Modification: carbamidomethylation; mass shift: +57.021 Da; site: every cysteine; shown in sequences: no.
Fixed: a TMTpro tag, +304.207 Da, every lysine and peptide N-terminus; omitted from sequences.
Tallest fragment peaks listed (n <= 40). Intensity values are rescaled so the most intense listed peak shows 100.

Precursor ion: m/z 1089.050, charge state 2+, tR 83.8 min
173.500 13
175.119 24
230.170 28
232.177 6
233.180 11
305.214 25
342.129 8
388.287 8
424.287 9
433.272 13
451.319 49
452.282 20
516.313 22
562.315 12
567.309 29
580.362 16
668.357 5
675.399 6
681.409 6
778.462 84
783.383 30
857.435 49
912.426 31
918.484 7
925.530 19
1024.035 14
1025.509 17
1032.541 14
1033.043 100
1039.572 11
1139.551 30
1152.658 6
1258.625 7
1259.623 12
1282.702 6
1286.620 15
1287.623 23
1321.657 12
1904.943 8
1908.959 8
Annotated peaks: 175.119 = y1; 305.214 = tag ion; 433.272 = b1; 516.313 = y4; 562.315 = b2; 675.399 = b3; 857.435 = y7; 918.484 = b5
Peptide matches:
- QELQDSLSDPEDILDR (0.90)
Mods: only the fixed ones; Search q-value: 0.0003

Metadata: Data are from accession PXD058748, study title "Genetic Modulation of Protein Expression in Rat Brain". This one is from Rattus norvegicus. Sample details: material: whole brain. The protein sample was treated with trypsin for digestion. Tandem mass spectra were obtained on Orbitrap Fusion by means of HCD fragmentation.